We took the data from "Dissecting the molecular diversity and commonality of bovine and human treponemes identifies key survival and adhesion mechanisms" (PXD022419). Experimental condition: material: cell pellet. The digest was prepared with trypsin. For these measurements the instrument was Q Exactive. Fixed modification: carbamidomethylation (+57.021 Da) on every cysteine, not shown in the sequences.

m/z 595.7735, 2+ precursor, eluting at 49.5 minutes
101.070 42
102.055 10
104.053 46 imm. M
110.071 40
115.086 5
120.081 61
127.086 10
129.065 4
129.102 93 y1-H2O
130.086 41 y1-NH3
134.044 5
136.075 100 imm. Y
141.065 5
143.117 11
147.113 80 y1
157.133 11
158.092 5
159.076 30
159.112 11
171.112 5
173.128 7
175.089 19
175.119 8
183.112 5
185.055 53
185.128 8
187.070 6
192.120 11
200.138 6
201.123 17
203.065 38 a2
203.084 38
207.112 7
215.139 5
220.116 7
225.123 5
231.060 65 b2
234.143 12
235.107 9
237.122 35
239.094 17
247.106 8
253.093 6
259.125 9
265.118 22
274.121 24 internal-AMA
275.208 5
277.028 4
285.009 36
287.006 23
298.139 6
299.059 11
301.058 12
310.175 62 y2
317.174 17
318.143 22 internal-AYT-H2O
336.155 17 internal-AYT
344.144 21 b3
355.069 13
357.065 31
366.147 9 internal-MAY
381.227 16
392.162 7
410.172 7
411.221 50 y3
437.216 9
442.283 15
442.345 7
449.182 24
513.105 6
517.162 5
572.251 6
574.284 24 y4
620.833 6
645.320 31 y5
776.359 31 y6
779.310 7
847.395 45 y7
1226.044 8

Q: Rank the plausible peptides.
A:
#1 DDIAMAYTYK (99%)

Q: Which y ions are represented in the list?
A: y1, y2, y3, y4, y5, y6 and y7.